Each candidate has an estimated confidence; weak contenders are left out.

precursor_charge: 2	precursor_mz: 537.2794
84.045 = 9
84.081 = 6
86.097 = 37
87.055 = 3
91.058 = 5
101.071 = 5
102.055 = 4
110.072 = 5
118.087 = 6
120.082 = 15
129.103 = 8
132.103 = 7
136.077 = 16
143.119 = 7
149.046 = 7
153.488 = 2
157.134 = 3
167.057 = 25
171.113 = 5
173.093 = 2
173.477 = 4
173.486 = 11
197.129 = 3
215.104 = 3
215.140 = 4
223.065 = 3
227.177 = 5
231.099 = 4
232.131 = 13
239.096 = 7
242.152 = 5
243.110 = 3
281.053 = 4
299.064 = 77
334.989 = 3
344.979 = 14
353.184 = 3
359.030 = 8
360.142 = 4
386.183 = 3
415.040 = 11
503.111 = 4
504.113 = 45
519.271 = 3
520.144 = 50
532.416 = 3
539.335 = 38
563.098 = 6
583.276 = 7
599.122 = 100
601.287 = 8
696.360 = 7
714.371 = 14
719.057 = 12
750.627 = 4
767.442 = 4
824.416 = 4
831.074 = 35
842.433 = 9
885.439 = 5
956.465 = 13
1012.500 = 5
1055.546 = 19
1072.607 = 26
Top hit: QLTEELQNV, probability 0.98
Mods: none | Molecular formula: C45H76N12O18 | Mass error: +3.9 ppm | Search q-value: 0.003 | Protein's organism: Homo sapiens | Neutral mass: 1072.544 Da
Explained peaks: E-H2O immonium (84.045) | L/I immonium (86.097) | N immonium (87.055) | a_1+ (101.071) | E immonium (102.055) | y_1+ (118.087) | y_2-NH3+ (215.104) | y_2+ (232.131) | b_2+ (242.152) | b_5-H2O+ (583.276) | b_5+ (601.287) | b_6-H2O+ (696.360) | b_6+ (714.371) | b_7-H2O+ (824.416) | b_7+ (842.433) | b_8+ (956.465)

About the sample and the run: Origin (species): Homo sapiens. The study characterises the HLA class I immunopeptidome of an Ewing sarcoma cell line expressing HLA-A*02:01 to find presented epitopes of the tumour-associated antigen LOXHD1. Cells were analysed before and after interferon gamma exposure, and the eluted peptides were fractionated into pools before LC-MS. Sample details: run type: fraction series; strain: SK-N-MC expressing HLA-A*02:01; material: cells; health: Ewing sarcoma; treatment: untreated; extract: HLA class I peptides (bb7.2 immunoprecipitation); fraction: 8. Protease digestion: not performed. Instrument for these spectra: Orbitrap Fusion.